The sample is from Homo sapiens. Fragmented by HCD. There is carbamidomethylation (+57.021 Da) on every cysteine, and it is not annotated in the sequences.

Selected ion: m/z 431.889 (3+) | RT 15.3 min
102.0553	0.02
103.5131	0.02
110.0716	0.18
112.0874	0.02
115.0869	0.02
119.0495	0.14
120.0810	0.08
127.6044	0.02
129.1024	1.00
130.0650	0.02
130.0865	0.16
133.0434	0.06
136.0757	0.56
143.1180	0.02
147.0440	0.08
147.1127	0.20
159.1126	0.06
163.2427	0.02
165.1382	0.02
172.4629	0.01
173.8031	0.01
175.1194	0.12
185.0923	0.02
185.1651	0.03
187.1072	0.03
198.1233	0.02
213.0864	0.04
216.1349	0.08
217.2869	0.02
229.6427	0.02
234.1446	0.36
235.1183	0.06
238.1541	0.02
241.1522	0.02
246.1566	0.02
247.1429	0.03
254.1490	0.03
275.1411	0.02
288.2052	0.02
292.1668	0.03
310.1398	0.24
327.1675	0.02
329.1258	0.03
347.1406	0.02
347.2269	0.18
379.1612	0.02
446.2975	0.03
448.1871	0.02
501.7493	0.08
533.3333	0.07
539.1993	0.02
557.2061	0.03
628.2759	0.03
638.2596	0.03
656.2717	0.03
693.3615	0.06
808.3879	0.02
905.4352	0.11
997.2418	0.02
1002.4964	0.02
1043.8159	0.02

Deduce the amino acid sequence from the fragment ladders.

The precursor at m/z 431.889, charge 3+, has a neutral mass of 1292.645 Da.

y series, C-terminal end first, starting from the mass of water plus a proton (19.018):
y1 147.1127: +128.0949 = K
y2 234.1446: +87.0319 = S
y3 347.2269: +113.0823 = L/I
y4 446.2975: +99.0706 = V
y5 533.3333: +87.0358 = S
y6 693.3615: +160.0282 = C(+57.02)
y7 808.3879: +115.0264 = D
y8 905.4352: +97.0473 = P
y9 1002.4964: +97.0612 = P
From the last y ion to the intact peptide (MH+): 291.16 = a gap that fits K + Y (order open)

Putting the steps together: [291.16]PPDCSVLSK. This is not a full sequence. L = Leu or Ile.

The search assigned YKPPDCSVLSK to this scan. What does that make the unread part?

The gap of 291.16 is YK, calculated 291.158.
Whole peptide: calculated 1292.643 Da, measured 1292.645.

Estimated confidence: 99%
Matched peaks: [(147.1127, "y1+ +K"), (234.1446, "y2+ +S"), (347.2269, "y3+ +L"), (446.2975, "y4+ +V"), (533.3333, "y5+ +S"), (693.3615, "y6+ +C"), (808.3879, "y7+ +D"), (905.4352, "y8+ +P"), (1002.4964, "y9+ +P"), (501.7493, "y9++"), (292.1668, "b2+ +YK"), (129.1024, "y1-H2O+"), (130.0865, "y1-NH3+"), (216.1349, "y2-H2O+"), (275.1411, "b2-NH3+"), (159.1126, "int(SV-CO)"), (185.0923, "int(PD-CO)"), (187.1072, "int(SV)"), (213.0864, "int(PD)"), (310.1398, "int(PPD)"), (329.1258, "int(CSV-H2O)"), (347.1406, "int(CSV)"), (557.2061, "int(PPDCS)"), (656.2717, "int(PPDCSV)"), (133.0434, "Imm-C(cam)"), (136.0757, "Imm-Y")]